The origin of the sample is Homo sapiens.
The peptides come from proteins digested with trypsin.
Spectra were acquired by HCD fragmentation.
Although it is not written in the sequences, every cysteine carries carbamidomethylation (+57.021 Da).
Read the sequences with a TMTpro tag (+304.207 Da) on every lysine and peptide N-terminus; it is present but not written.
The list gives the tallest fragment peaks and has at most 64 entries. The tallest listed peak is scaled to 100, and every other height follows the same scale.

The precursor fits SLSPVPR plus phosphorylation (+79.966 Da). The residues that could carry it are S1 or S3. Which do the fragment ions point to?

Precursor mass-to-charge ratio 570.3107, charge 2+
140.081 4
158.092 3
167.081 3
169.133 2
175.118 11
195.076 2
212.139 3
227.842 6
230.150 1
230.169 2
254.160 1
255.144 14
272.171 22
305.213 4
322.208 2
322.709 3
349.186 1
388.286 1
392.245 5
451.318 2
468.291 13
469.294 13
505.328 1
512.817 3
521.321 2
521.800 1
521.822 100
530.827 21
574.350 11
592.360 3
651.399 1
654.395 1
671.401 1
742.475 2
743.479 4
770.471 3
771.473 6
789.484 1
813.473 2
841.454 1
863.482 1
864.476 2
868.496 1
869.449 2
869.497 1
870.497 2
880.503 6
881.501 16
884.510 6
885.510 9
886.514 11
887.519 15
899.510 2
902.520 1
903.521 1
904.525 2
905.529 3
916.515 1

The modification is placed on S3, which gives SLS[+79.9663]PVPR. The ions b1 at 392.245 and b2 at 505.328 fit S3 and not S1.

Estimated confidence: confident, 99%
Peak assignments:
158.092	y1-NH3
175.118	y1
254.160	y2-H2O
255.144	y2-NH3
272.171	y2
305.213	cleaved tag
392.245	b1
468.291	y4
505.328	b2
521.321	precursor-H3PO4++
574.350	b3-H3PO4
671.401	b4-H3PO4
770.471	b5-H3PO4